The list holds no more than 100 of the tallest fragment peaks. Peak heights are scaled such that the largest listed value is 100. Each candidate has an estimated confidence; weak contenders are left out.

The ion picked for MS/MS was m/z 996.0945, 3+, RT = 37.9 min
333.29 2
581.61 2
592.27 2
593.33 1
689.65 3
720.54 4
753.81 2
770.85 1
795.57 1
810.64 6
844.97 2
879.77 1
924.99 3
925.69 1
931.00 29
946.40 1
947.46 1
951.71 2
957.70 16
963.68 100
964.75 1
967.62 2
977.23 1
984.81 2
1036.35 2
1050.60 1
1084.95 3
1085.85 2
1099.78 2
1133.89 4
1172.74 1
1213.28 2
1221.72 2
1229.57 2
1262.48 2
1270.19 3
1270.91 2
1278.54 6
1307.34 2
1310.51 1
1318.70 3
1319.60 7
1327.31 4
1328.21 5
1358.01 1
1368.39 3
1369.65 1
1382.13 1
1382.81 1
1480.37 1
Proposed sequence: HIVNGAKPNTESEEIS[Phospho]S[Phospho]EDDELVGEK - 0.95
Modifications: phosphorylation on S16 and phosphorylation on S17 | Elemental formula: C117H190N32O55P2 | Calculated mass: 2985.2530 Da | Precursor error: +2.9 ppm | Share of listed intensity explained: 56% | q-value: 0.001 | Protein: Protein AATF (Aatf, Q9JKX4) | Residues: 272-297 | Observed mass: 2985.262 Da
Peak labels: 581.61: b11^2+, 689.65: b13^2+, 720.54: b7, 753.81: b14^2+, 810.64: b15^2+, 963.68: prec-H3PO4^3+, 1084.95: y19-H3PO4^2+, 1099.78: b19^2+, 1133.89: y19^2+, 1270.19: y23-H3PO4^2+, 1278.54: b23-H3PO4^2+, 1318.70: b23-H2O^2+, 1368.39: y24^2+

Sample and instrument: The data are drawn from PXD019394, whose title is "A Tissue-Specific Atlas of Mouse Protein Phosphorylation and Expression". Biological source: Mus musculus. The sample: run type: fraction series; material: testis; extract: phosphopeptides, SCX-IMAC enrichment; fraction: 12. The sample was digested using trypsin. Fragmentation: CID; instrument: LTQ Orbitrap. Expect fragment mass errors of up to 0.5 m/z.